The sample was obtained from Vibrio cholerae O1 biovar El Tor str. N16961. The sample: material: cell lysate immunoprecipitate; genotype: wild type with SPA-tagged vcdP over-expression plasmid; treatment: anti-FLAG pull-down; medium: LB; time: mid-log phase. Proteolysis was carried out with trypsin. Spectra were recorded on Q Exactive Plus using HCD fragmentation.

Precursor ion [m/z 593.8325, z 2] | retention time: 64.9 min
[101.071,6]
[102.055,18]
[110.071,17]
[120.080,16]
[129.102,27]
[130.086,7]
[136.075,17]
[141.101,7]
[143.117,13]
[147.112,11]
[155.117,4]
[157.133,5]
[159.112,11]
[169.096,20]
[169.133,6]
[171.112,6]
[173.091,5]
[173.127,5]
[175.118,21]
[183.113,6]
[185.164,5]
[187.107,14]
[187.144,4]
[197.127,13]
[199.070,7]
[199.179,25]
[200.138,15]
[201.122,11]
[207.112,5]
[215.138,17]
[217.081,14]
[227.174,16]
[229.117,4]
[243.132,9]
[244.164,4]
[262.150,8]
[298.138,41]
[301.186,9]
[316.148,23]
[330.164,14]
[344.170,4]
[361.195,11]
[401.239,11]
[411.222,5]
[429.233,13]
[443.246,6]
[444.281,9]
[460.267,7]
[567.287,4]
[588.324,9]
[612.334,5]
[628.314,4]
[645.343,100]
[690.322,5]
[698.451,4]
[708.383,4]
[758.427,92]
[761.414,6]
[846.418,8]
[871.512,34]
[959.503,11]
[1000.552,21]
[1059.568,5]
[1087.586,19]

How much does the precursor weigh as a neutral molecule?
Neutral mass = 2 × (m/z − 1.00728) = 1185.650 Da.

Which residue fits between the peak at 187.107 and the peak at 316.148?
Between the peaks lies a gap of 129.041, matching glutamate (E), for which the residue mass is 129.043.

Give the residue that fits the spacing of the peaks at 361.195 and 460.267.
A difference of 99.072 is observed; it matches valine (V), residue mass 99.068.

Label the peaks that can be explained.
imm Q at 101.071, imm E at 102.055, internal IG-CO at 143.117, a_2 at 159.112, b_2-H2O at 169.096, internal IG at 171.112, y_1 at 175.118, b_2 at 187.107, internal SE-H2O at 199.070, internal II-CO at 199.179, internal EI-CO at 215.138, internal SE at 217.081, internal II at 227.174, internal EI at 243.132, b_3-H2O at 298.138, b_3 at 316.148, internal SEI at 330.164, y_2-NH3 at 344.170, y_2 at 361.195, a_4 at 401.239, b_4-H2O at 411.222, b_4 at 429.233, internal SEII at 443.246, y_3 at 460.267, y_4 at 588.324, y_5-NH3 at 628.314, y_5 at 645.343, y_6 at 758.427, y_7 at 871.512, y_8 at 1000.552, y_9 at 1087.586

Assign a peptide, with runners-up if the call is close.
VSEIIGQVWR
How sure: confident, 99%

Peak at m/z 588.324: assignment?
The ion at m/z 588.324 is y_4, corresponding to the last 4 residues (QVWR), charge 1+.